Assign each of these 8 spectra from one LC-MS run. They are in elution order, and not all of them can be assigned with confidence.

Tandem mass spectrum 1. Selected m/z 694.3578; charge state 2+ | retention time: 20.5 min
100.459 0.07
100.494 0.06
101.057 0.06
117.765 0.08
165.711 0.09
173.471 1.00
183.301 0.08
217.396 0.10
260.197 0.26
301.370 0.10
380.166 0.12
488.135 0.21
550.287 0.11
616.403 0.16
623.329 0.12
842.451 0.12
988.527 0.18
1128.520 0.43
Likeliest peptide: AAEQEQDKLDLK (strong, 90%)
Bond coverage: 4 of 11 | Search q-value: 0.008 | Source protein: 19S proteasome regulatory subunit Rpn8 (rpn8, B6JWI6) | Residues: 221-232 | Stretches of unproven order: E3-Q4, E5-D7, K8-D10, L11-K12
Peak annotations: {"y2": 260.197, "y9-NH3 2+": 550.287, "y5": 616.403, "y10 2+": 623.329, "y7-NH3": 842.451, "y8": 988.527, "b10": 1128.520}

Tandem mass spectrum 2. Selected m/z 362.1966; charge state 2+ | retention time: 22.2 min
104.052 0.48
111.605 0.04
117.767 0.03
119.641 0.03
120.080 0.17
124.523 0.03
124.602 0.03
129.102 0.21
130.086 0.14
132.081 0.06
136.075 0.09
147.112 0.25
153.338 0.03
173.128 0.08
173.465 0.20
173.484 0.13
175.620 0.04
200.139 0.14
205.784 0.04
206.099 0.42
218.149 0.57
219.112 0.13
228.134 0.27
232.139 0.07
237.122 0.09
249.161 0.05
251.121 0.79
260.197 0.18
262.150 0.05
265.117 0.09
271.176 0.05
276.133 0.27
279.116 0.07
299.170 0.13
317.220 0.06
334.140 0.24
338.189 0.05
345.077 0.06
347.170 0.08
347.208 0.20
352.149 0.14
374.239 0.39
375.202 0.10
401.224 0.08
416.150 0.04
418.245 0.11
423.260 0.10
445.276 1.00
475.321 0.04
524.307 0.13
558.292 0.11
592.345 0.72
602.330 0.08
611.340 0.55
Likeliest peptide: MFAGVAK (very strong, 98%)
Bond coverage: 6 of 6 | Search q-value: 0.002 | Source protein: Leydig cell tumor protein (SJAG_04195, B6K667) | Residues: 61-67 | Stretches of unproven order: none
Peak annotations: {"imm M": 104.052, "imm F": 120.080, "y1-H2O": 129.102, "y1-NH3": 130.086, "y1": 147.112, "y2-H2O": 200.139, "y2": 218.149, "internal FA": 219.112, "internal AGV": 228.134, "a2": 251.121, "internal FAG": 276.133, "b2": 279.116, "internal AGVA": 299.170, "y3": 317.220, "y4": 374.239, "internal FAGV": 375.202, "y5": 445.276, "y6": 592.345}

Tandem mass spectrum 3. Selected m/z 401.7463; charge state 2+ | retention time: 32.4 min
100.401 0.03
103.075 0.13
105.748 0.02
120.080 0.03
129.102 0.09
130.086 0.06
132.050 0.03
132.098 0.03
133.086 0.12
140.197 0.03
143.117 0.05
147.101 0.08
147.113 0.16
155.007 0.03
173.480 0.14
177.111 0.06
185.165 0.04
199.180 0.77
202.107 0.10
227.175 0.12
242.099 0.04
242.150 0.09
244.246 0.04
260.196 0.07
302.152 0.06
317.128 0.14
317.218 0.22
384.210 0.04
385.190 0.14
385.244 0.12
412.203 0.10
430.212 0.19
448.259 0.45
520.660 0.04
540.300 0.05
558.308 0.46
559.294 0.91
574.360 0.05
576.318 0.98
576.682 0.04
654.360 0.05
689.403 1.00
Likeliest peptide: LLQMGIK (very strong, 98%)
Bond coverage: 6 of 6 | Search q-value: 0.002 | Source protein: Pyruvate decarboxylase (SJAG_02734, B6K115) | Residues: 16-22 | Stretches of unproven order: none
Peak annotations: {"y1-H2O": 129.102, "y1-NH3": 130.086, "y1": 147.113, "a2": 199.180, "b2": 227.175, "internal LQ": 242.150, "y2": 260.196, "internal MGI": 302.152, "internal QMG": 317.128, "y3": 317.218, "internal LQMG": 430.212, "y4": 448.259, "y5-NH3": 559.294, "y5": 576.318, "y6": 689.403}

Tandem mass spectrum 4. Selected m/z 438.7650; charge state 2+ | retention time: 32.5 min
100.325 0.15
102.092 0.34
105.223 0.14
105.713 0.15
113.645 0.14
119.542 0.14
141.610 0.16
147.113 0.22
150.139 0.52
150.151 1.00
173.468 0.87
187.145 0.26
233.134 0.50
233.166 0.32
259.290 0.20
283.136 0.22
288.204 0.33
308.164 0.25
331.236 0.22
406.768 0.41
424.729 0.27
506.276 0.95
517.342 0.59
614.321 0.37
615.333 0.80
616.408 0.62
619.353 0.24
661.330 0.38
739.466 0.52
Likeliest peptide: M(+15.99)LVSVALK (moderate, 65%); something unlisted (very weak, 35%)
Peak annotations: {"y1": 147.113, "a2": 233.134, "y3": 331.236, "precursor-CH4SO 2+": 406.768, "y5": 517.342, "y6": 616.408}

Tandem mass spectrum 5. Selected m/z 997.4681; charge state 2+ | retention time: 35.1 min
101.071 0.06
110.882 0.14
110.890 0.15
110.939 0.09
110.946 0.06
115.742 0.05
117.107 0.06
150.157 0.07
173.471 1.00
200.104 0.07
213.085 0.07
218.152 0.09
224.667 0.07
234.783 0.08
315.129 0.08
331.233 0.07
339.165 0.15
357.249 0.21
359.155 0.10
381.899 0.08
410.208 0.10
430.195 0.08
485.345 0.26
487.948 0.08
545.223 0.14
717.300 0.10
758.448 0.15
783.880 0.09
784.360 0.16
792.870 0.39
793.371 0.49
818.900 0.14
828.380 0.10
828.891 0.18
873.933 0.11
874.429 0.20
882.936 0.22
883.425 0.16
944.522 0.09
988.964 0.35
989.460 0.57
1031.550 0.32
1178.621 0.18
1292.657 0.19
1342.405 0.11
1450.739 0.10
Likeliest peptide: (-17.03)-QQVAPNHTDSEAC(+57.02)EILAK (weak, 50%); something unlisted (weak, 50%)
Peak annotations: {"imm Q": 101.071, "y2": 218.152, "y3": 331.233, "b3": 339.165, "b4": 410.208, "y14-H2O 2+": 783.880, "y14-NH3 2+": 784.360, "y14 2+": 792.870, "y14 2+ iso1": 793.371, "y15 2+": 828.380, "precursor-NH3 2+": 988.964, "precursor-NH3 2+ iso1": 989.460}

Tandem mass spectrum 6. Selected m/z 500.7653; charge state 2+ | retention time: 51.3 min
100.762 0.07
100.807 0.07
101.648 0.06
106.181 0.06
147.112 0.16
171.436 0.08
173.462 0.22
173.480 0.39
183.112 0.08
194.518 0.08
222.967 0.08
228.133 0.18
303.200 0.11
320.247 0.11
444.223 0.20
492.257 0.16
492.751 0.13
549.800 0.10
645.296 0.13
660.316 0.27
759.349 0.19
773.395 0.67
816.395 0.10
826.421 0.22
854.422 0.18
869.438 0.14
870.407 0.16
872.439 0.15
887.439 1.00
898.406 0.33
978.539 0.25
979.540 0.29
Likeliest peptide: not identified

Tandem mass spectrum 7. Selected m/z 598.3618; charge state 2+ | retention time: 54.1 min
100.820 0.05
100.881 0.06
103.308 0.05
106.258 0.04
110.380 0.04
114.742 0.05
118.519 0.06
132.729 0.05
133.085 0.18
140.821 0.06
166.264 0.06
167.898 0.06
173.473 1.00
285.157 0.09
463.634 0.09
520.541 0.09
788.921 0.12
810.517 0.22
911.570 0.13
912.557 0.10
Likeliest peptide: NGITPLGALLAR (weak, 60%); something unlisted (weak, 40%)
Peak annotations: {"b3": 285.157, "y8": 810.517, "y9": 911.570}

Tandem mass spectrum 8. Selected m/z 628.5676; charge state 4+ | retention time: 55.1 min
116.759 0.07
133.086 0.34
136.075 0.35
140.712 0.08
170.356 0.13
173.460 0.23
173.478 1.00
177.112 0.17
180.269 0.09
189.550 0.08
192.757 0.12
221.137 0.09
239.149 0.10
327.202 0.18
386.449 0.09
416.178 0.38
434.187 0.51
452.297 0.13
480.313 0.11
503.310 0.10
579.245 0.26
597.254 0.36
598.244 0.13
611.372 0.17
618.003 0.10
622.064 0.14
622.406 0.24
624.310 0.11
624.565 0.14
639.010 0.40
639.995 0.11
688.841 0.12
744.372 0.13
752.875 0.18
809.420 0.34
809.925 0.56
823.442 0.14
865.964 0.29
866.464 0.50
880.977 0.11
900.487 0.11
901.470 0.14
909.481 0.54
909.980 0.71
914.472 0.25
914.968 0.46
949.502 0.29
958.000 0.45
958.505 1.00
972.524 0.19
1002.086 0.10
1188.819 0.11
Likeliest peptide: no peptide assigned

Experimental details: Sample from Schizosaccharomyces japonicus. Cells lysed in RIPA buffer; biotinylated proteins captured on streptavidin beads, trypsin-digested, desalted on SOLAµ plates; label-free nanoLC-MS/MS (Easy-nLC 1200, 60-min C18 gradient) on Orbitrap Fusion; MaxQuant search. Sample conditions: material: vegetative cells; genotype: Pab2-TurboID fusion; treatment: bait: Pab2-TurboID proximity labeling; extract: streptavidin enrichment of biotinylated proteins. Proteolysis: trypsin. Fragment spectra were generated by HCD and measured on Orbitrap Fusion.